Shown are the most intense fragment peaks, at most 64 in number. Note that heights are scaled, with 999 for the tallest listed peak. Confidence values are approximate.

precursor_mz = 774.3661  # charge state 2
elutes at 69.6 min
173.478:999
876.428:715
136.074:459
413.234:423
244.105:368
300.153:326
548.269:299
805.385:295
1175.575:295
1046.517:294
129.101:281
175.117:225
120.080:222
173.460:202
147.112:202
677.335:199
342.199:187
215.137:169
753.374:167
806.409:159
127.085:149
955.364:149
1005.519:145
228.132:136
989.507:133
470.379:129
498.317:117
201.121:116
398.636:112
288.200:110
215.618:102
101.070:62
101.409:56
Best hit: GWEEGIAQMSVGQR (confident)
Elemental formula: C65H102N20O22S
Calculated mass: 1546.7198 Da
Cleavages seen: 8 of 13
Precursor neutral mass: 1546.718 Da
Peak identities: 101.070 (imm(Q)) | 175.117 (y(1)) | 244.105 (b(2)) | 300.153 (internal-EGI) | 677.335 (y(6)) | 805.385 (y(7)) | 876.428 (y(8)) | 989.507 (y(9)) | 1046.517 (y(10)) | 1175.575 (y(11))

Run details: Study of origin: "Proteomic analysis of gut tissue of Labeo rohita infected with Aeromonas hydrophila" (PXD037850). The origin of the sample is Labeo rohita. SDS lysis, FASP trypsin digestion, C18 tip cleanup; 1 ug peptides on Easy-nLC 1200 with Orbitrap Fusion, 120 min gradient, DDA, label-free quantification. The sample: material: intestine tissue; treatment: vehicle (PBS injection); time: 48 hours post infection. Peptides were generated by digestion with trypsin. Instrument: Orbitrap Fusion; fragmentation: HCD.